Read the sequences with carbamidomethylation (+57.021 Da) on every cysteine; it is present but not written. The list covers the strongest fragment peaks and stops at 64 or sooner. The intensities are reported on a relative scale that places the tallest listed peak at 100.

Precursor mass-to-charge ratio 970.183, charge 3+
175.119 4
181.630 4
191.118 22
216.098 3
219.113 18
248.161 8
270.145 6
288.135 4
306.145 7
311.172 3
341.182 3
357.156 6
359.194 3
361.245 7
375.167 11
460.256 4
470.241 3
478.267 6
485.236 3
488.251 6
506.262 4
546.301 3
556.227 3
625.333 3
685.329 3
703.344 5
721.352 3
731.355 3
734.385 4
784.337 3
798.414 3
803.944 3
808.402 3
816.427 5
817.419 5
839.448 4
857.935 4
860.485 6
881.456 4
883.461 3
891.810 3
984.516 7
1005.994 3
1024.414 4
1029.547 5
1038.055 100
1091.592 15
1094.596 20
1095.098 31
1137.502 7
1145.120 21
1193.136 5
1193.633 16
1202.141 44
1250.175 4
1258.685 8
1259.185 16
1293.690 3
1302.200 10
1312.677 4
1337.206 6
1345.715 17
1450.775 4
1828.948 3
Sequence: AFSSLNTLPEELRPYVPLFCNVLTK (prob. 0.99)
Modified residues: only the fixed ones
Formula: C134H210N32O38S
Monoisotopic mass: 2907.5205 Da
Bonds covered: 15 of 24
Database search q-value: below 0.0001
Assignments: a2 (191.118) | NT internal (216.098) | b2 (219.113) | y2 (248.161) | b3-H2O (288.135) | b3 (306.145) | y3 (361.245) | b4-H2O (375.167) | a5 (478.267) | b5-H2O (488.251) | b5 (506.262) | y9++ (546.301) | PEELR internal (625.333) | b7-H2O (703.344) | b7 (721.352) | PLFCNV internal (731.355) | y6 (734.385) | y13++ (803.944) | b8-H2O (816.427) | y14++ (860.485) | y7 (881.456) | y17-NH3++ (1029.547) | y17++ (1038.055) | y9 (1091.592) | y18++ (1094.596) | y18++ 13C (1095.098) | y19++ (1145.120) | y20-H2O++ (1193.136) | y20-NH3++ (1193.633) | y20++ (1202.141) | y21-NH3++ (1250.175) | y21++ (1258.685) | y21++ 13C (1259.185) | y22-NH3++ (1293.690) | y22++ (1302.200) | y23-NH3++ (1337.206) | y23++ (1345.715) | y12 (1450.775)

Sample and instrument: Organism of origin: Cricetulus griseus. The sample: strain: CHO-K1GS (non-antibody producing); material: cell pellet; medium: CD FortiCHO with 4 mM L-glutamine; treatment: cycloheximide before harvest; dose: 100 µg/ml for 5 min; time: 96 h (exponential phase). Digestion was done with trypsin. Instrument = Orbitrap Eclipse; fragmentation = HCD.